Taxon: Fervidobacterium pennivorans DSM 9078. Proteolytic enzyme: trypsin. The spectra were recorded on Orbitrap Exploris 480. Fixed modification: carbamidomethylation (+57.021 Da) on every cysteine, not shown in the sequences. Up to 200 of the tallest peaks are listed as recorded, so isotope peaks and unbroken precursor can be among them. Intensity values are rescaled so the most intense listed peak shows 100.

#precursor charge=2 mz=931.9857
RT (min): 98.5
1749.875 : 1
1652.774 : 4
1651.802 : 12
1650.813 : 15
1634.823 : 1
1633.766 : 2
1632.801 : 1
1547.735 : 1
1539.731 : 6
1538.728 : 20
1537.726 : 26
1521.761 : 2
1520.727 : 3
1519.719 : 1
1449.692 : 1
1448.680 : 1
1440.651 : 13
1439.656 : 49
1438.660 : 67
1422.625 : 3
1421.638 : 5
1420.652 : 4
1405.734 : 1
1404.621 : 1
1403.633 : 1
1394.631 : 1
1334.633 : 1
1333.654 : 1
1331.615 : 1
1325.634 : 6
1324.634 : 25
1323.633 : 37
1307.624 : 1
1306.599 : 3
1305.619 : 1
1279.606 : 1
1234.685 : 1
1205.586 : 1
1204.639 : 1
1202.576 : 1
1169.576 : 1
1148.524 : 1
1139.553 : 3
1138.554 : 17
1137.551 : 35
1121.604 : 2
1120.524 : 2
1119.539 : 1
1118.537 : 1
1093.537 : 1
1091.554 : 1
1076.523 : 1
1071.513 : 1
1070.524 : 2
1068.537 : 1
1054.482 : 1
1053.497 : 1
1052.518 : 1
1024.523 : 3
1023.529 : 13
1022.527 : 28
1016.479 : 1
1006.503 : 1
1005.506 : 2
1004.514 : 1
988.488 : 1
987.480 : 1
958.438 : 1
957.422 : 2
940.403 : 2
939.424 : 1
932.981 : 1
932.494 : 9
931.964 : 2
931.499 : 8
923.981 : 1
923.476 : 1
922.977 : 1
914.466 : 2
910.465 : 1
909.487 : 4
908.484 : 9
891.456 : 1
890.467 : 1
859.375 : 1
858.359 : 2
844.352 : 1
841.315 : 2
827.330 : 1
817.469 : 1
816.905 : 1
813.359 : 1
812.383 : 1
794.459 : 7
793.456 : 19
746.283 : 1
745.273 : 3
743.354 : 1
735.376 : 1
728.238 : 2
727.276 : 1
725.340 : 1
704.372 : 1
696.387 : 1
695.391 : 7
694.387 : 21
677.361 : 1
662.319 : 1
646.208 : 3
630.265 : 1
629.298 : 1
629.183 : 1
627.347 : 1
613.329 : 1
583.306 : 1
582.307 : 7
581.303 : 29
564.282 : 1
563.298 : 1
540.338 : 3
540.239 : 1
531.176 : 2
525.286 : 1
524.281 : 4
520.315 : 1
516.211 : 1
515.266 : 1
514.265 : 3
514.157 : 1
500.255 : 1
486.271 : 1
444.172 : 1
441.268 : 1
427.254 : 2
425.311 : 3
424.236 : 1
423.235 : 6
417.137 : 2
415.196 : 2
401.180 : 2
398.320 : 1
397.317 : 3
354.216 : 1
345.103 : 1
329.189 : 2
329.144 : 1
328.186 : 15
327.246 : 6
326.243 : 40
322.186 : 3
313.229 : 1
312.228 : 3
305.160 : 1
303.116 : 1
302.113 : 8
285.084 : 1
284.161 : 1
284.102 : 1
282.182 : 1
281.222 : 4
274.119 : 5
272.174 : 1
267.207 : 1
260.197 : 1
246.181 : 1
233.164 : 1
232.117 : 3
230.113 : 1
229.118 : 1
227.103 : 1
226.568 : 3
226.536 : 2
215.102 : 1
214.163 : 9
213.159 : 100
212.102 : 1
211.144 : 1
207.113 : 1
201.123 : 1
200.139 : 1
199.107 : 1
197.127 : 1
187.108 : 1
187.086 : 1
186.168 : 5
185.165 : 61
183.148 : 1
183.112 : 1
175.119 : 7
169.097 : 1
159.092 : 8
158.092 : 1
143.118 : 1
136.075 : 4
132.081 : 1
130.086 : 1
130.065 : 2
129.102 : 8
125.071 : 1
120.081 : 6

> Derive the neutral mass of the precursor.
With 1.00728 as the proton mass, (m/z − 1.00728) × 2 = 1861.957 Da.

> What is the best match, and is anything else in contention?
IVLVDWDNDVIGTTFR
Confidence: confident

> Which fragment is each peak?
ion	m/z
imm F	120.081
y1-NH3	158.092
imm W	159.092
y1	175.119
a2	185.165
a2 iso1	186.168
internal VD-CO	187.108
b2	213.159
b2 iso1	214.163
internal VD	215.102
internal DW-CO	274.119
internal DW	302.113
internal DW iso1	303.116
y2-NH3	305.160
internal VLV	312.228
internal VLV iso1	313.229
y2	322.186
b3	326.243
b3 iso1	327.246
internal LVD	328.186
internal NDV	329.144
internal LVD iso1	329.189
internal DND	345.103
a4	397.317
a4 iso1	398.320
internal VDW	401.180
internal DWD	417.137
y3	423.235
y3 iso1	424.236
b4	425.311
internal VLVD	427.254
internal DNDV	444.172
internal LVDW	514.265
internal LVDW iso1	515.266
internal VDWD	516.211
y4	524.281
y4 iso1	525.286
b5	540.338
y5-H2O	563.298
y5-NH3	564.282
y5	581.303
y5 iso1	582.307
y5 iso2	583.306
y11++	662.319
y6-NH3	677.361
y6	694.387
y6 iso1	695.391
y7	793.456
y7 iso1	794.459
y14-H2O++	816.905
y8-H2O	890.467
y8-NH3	891.456
y8	908.484
y8 iso1	909.487
prec-H2O++	922.977
prec-H2O++ iso1	923.476
prec-H2O++ iso2	923.981
y9-H2O	1004.514
y9-NH3	1005.506
y9-NH3 iso1	1006.503
y9	1022.527
y9 iso1	1023.529
b9-NH3	1053.497
b9	1070.524
y10-H2O	1119.539
y10-NH3	1120.524
y10	1137.551
y10 iso1	1138.554
y10 iso2	1139.553
b10	1169.576
y11-H2O	1305.619
y11-NH3	1306.599
y11	1323.633
y11 iso1	1324.634
y11 iso2	1325.634
y12-H2O	1420.652
y12-NH3	1421.638
y12	1438.660
y12 iso1	1439.656
y12 iso2	1440.651
y13-H2O	1519.719
y13	1537.726
y13 iso1	1538.728
y13 iso2	1539.731
y14-H2O	1632.801
y14	1650.813
y15	1749.875

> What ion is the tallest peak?
m/z 213.159 corresponds to b2, i.e. the first 2 residues (IV), charge 1+.

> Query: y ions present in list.
y1, y2, y3, y4, y5, y6, y7, y8, y9, y10, y11, y12, y13, y14 and y15.

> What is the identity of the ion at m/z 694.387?
Peak m/z 694.387 -> y6: the last 6 residues (IGTTFR), charge 1+.